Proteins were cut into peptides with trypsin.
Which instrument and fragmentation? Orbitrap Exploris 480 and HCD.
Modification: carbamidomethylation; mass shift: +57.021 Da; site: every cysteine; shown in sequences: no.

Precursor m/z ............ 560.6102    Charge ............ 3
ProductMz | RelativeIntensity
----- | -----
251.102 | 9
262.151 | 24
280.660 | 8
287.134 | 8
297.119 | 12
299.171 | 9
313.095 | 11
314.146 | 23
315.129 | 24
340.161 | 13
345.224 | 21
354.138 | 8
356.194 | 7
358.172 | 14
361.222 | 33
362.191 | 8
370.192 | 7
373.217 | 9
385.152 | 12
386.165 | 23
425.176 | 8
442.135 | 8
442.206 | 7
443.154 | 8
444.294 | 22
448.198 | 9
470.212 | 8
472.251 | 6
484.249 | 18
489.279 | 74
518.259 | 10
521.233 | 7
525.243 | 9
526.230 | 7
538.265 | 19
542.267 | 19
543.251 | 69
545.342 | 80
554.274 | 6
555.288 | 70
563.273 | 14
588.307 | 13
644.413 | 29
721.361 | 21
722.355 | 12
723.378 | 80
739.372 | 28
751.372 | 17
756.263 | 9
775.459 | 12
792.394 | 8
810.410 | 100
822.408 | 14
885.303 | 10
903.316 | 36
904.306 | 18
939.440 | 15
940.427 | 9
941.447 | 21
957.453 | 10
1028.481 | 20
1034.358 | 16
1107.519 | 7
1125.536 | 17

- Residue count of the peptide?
  It contains 15 residues.

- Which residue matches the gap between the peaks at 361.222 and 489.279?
  gap=128.057; residue=glutamine (Q); residue mass=128.059

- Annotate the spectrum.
  262.151: y2, 361.222: y3, 489.279: y4, 280.660: y5^2, 723.378: y6, 362.191: y6^2, 810.410: y7, 941.447: y8, 1028.481: y9, 1125.536: y10, 563.273: y10^2, 356.194: b3, 484.249: b4, 555.288: b5, 739.372: b7, 957.453: b9, 472.251: y4-NH3, 792.394: y7-H2O, 1107.519: y10-H2O, 554.274: y10-H2O^2, 538.265: b5-NH3, 721.361: b7-H2O, 722.355: b7-NH3, 939.440: b9-H2O, 940.427: b9-NH3, 251.102: int(SY), 314.146: int(NQA), 442.206: int(QNQA)

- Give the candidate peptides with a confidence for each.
  LQNQAPSMSYAQVSR [99%]
Likely also present: ANLAYADVAGR/2 at m/z 560.79, with 299.171: b3, 588.307: y6, 751.372: y7, 822.408: y8